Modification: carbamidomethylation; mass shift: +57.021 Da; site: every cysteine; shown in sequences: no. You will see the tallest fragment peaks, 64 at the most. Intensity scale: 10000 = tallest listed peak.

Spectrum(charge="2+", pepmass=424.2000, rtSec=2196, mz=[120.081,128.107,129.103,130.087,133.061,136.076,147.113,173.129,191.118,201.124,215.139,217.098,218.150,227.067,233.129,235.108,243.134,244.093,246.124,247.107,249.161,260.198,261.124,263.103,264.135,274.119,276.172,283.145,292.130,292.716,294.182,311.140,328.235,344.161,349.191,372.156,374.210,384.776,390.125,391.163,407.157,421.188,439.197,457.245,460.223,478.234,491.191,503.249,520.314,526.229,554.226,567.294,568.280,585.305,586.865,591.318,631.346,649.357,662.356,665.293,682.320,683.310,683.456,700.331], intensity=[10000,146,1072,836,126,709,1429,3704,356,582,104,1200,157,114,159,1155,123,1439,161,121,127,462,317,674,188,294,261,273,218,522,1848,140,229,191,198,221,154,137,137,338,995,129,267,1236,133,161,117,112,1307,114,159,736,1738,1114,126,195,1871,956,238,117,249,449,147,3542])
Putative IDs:
1. FN[+0.9840]QYFK (high)
Modified residues: deamidation on N2
Molecular formula: C42H54N8O11
Error: -6.8 ppm
Explained intensity: 66%
Bond coverage: 5 of 5
Observed mass: 846.385 Da
Order not shown by the fragments: none
Interpreted peaks: 120.081 is Imm-F, 700.331 is y5, 294.182 is y2, 568.280 is y4-NH3, 244.093 is int. N[+0.9840]Q, 147.113 is y1, 457.245 is y3, 235.108 is a2, 585.305 is y4, 129.103 is y1-H2O, 407.157 is int. N[+0.9840]QY, 130.087 is y1-NH3, 567.294 is y4-H2O, 136.076 is Imm-Y, 263.103 is b2, 683.310 is y5-NH3, 391.163 is b3, 283.145 is int. YF-CO, 439.197 is int. QYF, 276.172 is y2-H2O, 292.130 is int. QY, 264.135 is int. QY-CO, 554.226 is b4, 311.140 is int. YF, 526.229 is a4

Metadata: The analysed material came from Homo sapiens. Cleavage enzyme: trypsin. Fragmentation | HCD.